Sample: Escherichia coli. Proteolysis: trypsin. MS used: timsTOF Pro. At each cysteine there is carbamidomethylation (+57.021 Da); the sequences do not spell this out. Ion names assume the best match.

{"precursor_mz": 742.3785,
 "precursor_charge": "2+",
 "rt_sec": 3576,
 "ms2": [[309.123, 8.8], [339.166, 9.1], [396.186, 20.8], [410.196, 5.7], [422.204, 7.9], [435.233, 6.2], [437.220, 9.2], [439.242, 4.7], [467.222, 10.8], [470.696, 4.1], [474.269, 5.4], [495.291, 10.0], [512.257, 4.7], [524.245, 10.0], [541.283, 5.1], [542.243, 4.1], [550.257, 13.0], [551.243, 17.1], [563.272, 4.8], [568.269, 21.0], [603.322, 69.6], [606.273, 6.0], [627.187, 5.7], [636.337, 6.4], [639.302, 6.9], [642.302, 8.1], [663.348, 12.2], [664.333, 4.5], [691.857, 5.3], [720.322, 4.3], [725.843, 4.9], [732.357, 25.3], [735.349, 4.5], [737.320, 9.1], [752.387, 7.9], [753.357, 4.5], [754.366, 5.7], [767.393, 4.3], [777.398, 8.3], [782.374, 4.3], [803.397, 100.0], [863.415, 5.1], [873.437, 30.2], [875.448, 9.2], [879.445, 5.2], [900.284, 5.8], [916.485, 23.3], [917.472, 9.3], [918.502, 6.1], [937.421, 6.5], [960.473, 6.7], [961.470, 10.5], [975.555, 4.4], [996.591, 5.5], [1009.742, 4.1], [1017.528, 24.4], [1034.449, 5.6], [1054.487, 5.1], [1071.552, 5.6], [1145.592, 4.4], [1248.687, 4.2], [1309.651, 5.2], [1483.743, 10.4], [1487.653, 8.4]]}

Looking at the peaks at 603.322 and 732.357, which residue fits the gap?
The spacing comes out at 129.035. That corresponds to glutamate (E), residue mass 129.043.

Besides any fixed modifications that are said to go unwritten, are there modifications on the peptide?
Yes, it bears cyclisation to pyroglutamate on the N-terminus.

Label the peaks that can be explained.
435.233 y3 +PYR | 603.322 y5 +PA | 732.357 y6 +E | 803.397 y7 +A | 916.485 y8 +I | 1017.528 y9 +T | 1145.592 y11 +GA | 339.166 b3 +(-17.03)-QLN | 396.186 b4 +G | 467.222 b5 +A | 568.269 b6 +T | 752.387 b8 +IA | 1309.651 b13 | 1071.552 y10-NH3 | 550.257 b6-H2O | 551.243 b6-NH3 | 663.348 b7-H2O | 664.333 b7-NH3 | 863.415 b9-H2O | 960.473 b10-H2O | 961.470 b10-NH3 | 1483.743 p

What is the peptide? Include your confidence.
(-17.03)-QLNGATIAEPAPYR
Confidence in the match: very strong
Close rivals: -

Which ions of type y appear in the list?
y3, y5, y6, y7, y8, y9 and y11.

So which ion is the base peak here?
At m/z 803.397: y7, corresponding to the last 7 residues (AEPAPYR), charge 1+.

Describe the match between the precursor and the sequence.
Error in ppm: -2.9 (calculated m/z 742.3806).

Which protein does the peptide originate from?
UvrABC system protein A (uvrA, Q8X5U9), residues 661 to 674.